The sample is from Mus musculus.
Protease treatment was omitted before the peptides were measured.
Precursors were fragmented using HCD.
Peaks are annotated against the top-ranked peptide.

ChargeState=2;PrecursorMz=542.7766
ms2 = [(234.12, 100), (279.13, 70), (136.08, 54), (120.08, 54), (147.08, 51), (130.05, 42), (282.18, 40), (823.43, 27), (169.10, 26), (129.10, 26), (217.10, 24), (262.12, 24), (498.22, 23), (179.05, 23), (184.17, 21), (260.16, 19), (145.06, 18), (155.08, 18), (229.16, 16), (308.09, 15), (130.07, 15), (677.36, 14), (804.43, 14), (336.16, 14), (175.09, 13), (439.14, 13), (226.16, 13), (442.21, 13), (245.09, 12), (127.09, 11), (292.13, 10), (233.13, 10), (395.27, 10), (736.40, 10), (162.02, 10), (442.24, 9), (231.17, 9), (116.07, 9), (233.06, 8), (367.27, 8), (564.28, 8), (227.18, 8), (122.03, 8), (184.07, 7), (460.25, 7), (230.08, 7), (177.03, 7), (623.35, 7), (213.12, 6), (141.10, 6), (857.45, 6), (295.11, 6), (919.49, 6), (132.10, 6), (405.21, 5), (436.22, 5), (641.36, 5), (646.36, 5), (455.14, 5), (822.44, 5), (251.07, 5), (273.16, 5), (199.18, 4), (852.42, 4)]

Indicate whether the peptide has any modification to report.
None to report.

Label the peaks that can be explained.
y_1 +Q 147.08, y_2 +L 260.16, y_6 736.40, y_7 +S 823.43, b_2 +NF 262.12, y_1-NH3 130.05, b_2-NH3 245.09, a_2 234.12, int. SGK 273.16, int. FSG 292.13, int. YQL 405.21, int. SGKY 436.22, imm(F) 120.08, imm(Y) 136.08

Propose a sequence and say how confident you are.
NFSGKYQLQ [high, 95%]

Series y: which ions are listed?
y1, y2, y6 and y7.

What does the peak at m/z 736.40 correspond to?
Ion y_6 is the peak at m/z 736.40: the last 6 residues (GKYQLQ), charge 1+.